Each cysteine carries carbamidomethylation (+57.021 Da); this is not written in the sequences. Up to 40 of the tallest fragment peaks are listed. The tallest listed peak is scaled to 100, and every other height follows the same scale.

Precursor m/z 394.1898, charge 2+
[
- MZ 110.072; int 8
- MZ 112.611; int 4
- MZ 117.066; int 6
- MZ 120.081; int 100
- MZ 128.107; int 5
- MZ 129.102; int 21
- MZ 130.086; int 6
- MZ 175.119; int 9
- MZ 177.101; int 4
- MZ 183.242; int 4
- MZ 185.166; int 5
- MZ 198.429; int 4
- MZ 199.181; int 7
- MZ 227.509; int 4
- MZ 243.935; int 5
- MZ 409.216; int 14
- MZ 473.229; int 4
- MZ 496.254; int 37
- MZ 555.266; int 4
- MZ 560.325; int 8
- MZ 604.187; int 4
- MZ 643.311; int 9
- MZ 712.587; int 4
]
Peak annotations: [(120.081, "imm(F)"), (496.254, "y4"), (409.216, "y3"), (643.311, "y5"), (175.119, "y1"), (117.066, "a2")]
Possible peptides: {"SGFSFSR": "98%"}
Modifications: none
Theoretical neutral mass: 786.3661 Da
Explained intensity: 63%
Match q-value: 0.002
Protein match: Stabilin-1 (STAB1, Q9NY15)
Position in protein: 1299-1305
Species: Homo sapiens
Precursor neutral mass: 786.365 Da

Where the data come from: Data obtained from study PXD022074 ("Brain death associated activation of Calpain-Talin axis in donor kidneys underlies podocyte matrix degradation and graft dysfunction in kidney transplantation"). In terms of species, the sample is from Homo sapiens. Sample details: run type: fraction series; material: kidney cortex biopsy, pooled; fraction: gel slice 03. Protease: trypsin. Mass spectrometer used: Q Exactive HF.